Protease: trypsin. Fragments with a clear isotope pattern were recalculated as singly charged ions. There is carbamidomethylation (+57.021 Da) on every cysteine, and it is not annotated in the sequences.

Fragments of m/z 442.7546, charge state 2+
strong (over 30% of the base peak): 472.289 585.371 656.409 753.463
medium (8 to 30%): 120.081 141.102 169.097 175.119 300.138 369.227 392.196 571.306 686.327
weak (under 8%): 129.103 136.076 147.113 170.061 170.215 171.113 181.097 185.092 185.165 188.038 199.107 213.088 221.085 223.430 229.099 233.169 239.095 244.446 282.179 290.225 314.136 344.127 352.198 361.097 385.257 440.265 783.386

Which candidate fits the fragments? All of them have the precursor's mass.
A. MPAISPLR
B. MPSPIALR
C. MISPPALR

Best fit: A
Matched b and y ion counts: 8 for A, 4 for B and 2 for C.

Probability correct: 0.99
Fragment assignments:
mz,ion
753.463,y7
656.409,y6
585.371,y5
472.289,y4
169.097,int PA
175.119,y1
300.138,b3
141.102,int PA-CO
385.257,y3
229.099,b2
185.092,int SP
282.179,int PAI